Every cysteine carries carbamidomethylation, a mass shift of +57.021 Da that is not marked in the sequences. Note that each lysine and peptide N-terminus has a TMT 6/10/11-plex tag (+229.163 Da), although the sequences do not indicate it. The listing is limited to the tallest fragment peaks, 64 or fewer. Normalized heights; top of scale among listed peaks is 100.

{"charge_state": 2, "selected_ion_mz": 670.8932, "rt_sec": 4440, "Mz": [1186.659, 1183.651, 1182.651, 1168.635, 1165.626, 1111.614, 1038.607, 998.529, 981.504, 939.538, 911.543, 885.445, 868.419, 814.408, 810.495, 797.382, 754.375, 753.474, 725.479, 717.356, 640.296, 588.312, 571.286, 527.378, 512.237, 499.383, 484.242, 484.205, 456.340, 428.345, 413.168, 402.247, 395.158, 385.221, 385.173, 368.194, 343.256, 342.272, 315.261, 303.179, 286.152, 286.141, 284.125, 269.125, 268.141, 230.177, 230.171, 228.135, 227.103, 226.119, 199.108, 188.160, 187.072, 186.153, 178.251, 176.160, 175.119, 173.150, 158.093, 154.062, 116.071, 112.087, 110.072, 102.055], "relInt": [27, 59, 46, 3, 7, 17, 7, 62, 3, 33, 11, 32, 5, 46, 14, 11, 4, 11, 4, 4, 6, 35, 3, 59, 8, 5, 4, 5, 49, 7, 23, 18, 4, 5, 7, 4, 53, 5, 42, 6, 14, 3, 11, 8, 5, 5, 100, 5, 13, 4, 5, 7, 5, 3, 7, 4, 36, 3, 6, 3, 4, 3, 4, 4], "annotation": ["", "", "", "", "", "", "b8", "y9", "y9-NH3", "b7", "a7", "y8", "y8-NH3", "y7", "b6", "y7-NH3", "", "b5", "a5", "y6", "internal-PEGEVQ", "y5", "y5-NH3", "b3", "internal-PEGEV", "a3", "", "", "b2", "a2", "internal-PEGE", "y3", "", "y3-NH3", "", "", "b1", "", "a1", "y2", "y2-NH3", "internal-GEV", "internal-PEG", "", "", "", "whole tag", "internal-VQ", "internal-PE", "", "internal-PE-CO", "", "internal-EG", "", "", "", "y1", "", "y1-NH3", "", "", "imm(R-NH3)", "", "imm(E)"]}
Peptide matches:
1. ILAPEGEVQR - 0.99
PTMs: only the fixed ones; Formula: C56[13C]4H102N15[15N]O18; Theoretical neutral mass: 1339.7663 Da; Error: +4.2 ppm; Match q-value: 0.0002; From protein: UDP-N-acetylenolpyruvoylglucosamine reductase (murB, B8FT55); Protein positions: 147-156; Measured neutral mass: 1339.772 Da; Residues whose order the peaks leave open: none

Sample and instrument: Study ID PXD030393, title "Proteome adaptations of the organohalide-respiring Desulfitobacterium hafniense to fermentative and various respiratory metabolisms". The sample comes from Desulfitobacterium hafniense DCB-2. Recorded for this sample: strain: DCB-2; material: cells; extract: OFF-Gel peptide fraction; fraction: 02. Cleavage enzyme: trypsin. The peptide ions were fragmented by HCD; the mass spectrometer was Orbitrap Fusion Lumos.